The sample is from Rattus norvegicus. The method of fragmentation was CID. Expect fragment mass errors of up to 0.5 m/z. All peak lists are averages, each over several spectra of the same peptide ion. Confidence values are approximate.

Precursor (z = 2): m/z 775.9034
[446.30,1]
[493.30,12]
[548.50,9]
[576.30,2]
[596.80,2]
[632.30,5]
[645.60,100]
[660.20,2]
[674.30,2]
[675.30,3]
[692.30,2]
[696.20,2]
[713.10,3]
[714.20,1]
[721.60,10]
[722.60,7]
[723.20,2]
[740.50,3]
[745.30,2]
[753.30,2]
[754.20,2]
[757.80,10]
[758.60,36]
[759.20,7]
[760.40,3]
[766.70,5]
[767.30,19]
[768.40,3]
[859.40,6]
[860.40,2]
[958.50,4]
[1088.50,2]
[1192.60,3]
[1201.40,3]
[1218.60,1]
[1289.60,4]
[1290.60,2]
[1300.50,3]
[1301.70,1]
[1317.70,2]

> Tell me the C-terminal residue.
The residue is lysine (K).

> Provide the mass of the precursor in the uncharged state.
Multiplying (m/z − 1.00728) by 2 gives a neutral mass of 1549.792 Da.

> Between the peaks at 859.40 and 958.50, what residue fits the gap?
The distance between the peaks is 99.10, which fits the residue mass of valine (V), 99.07.

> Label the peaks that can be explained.
446.30 [y4]; 859.40 [y8]; 958.50 [y9]; 548.50 [y10 2+]; 1192.60 [y11]; 645.60 [y12 2+]; 1218.60 [b11]; 675.30 [b6-NH3]; 1201.40 [b11-NH3]; 1300.50 [b12-NH3]; 860.40 [y8 M+1]; 1301.70 [b12-NH3 M+1]

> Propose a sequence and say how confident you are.
C(+57.02)TPPHVENAVIVSK
Probability: 99%

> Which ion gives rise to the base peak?
The peak at m/z 645.60 belongs to y12 2+, i.e. the last 12 residues (PPHVENAVIVSK), charge 2+.